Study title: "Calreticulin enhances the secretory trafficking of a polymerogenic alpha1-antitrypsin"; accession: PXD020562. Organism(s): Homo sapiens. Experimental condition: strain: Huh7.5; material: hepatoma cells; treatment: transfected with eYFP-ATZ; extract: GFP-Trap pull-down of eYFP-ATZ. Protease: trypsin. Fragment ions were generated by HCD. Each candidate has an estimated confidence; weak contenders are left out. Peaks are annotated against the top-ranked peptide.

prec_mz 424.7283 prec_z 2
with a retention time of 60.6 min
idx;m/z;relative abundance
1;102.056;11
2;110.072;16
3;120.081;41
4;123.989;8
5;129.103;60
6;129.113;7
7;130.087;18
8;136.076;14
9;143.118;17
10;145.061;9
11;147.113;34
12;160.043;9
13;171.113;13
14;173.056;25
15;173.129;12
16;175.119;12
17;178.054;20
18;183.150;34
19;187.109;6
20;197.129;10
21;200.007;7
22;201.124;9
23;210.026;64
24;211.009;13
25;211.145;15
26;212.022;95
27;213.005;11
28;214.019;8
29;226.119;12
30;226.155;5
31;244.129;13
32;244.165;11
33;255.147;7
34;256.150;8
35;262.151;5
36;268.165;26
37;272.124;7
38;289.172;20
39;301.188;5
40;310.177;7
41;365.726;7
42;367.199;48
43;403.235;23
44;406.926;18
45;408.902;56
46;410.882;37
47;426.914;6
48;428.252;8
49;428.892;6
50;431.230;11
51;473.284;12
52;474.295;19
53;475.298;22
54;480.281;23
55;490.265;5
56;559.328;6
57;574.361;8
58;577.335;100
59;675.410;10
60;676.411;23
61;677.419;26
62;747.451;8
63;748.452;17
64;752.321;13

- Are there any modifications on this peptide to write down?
  None.

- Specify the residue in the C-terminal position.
  The residue is lysine (K).

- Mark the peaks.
  147.113 y1, 310.177 y2, 367.199 y3, 480.281 y4, 577.335 y5, 289.172 y5(2+), 676.411 y6, 173.056 b2, 272.124 b3, 129.103 y1-H2O, 130.087 y1-NH3, 145.061 a2, 244.129 a3, 268.165 internal PIG, 431.230 internal PIGY, 136.076 immonium Y

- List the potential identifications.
  * DGVPIGYK	0.99

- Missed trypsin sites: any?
  Zero.